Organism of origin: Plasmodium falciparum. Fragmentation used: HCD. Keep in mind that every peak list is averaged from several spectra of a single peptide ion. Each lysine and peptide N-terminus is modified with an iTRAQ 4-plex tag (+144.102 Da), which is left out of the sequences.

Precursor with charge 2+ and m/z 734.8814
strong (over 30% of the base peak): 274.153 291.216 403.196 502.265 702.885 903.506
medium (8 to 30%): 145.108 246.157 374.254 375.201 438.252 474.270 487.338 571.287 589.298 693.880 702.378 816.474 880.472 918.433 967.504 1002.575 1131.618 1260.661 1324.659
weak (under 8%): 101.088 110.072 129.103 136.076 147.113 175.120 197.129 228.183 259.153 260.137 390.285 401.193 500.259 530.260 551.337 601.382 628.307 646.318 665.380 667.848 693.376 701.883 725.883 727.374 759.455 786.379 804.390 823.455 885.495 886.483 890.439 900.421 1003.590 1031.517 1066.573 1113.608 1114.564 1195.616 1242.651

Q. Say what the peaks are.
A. 291.216: y1 | 438.252: y2 | 551.337: y3 | 665.380: y4 | 823.455: y6 | 880.472: y7 | 967.504: y8 | 1066.573: y9 | 1195.616: y10 | 274.153: b1 | 403.196: b2 | 502.265: b3 | 589.298: b4 | 646.318: b5 | 804.390: b7 | 918.433: b8 | 1031.517: b9 | 374.254: y2-CH4SO | 487.338: y3-CH4SO | 601.382: y4-CH4SO | 759.455: y6-CH4SO | 816.474: y7-CH4SO | 903.506: y8-CH4SO | 1002.575: y9-CH4SO | 1131.618: y10-CH4SO | 571.287: b4-H2O | 628.307: b5-H2O | 786.379: b7-H2O | 900.421: b8-H2O | 1114.564: b10-CH4SO | 246.157: a1 | 375.201: a2 | 474.270: a3 | 890.439: a8 | 702.885: prec-CH4SO^2 | 725.883: prec-H2O^2 | 145.108: cleaved tag | 1003.590: y9-CH4SO+i

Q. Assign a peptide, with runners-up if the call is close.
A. EEVSGGTNLM[+15.9949]K
Assignment confidence: very high

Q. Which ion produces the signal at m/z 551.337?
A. For m/z 551.337, the assignment is y3: the last 3 residues (LMK), charge 1+.

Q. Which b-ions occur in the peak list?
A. b1, b2, b3, b4, b5, b7, b8 and b9.